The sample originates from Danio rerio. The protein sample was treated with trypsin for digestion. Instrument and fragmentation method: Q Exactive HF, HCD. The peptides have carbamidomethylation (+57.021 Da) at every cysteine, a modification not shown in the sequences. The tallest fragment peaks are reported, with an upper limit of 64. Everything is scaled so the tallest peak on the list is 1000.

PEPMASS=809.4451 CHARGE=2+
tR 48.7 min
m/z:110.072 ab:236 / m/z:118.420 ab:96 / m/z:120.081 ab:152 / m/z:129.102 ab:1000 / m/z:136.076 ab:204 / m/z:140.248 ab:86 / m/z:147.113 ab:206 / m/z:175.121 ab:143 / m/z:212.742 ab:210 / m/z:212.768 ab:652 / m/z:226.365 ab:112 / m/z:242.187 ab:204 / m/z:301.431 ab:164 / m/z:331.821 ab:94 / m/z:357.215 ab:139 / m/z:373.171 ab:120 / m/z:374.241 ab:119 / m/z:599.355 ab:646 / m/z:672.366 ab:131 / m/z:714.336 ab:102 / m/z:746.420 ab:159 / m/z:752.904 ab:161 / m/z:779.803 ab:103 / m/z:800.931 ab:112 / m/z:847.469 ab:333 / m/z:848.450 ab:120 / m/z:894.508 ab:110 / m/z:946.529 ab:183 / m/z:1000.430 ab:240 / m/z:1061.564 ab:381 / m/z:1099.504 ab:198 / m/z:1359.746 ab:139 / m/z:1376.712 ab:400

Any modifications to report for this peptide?
No.

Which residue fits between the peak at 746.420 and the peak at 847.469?
A difference of 101.049 is observed; it matches threonine (T), residue mass 101.048.

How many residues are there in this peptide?
The peptide is 14 residues long.

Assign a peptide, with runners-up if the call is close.
IKDTVDVTFPQNIK
How sure: high

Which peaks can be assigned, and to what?
immonium F = 120.081, y(1)-H2O = 129.102, y(1) = 147.113, b(2) = 242.187, b(3) = 357.215, y(3) = 374.241, y(5) = 599.355, b(6) = 672.366, y(6) = 746.420, y(13)^2 = 752.904, prec-NH3^2 = 800.931, y(7) = 847.469, y(8) = 946.529, y(9) = 1061.564, y(12) = 1376.712

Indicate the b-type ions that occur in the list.
b2, b3 and b6.

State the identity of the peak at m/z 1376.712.
Peak m/z 1376.712 -> y(12): the last 12 residues (DTVDVTFPQNIK), charge 1+.

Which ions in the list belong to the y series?
y1, y3, y5, y6, y7, y8, y9, y12 and y13.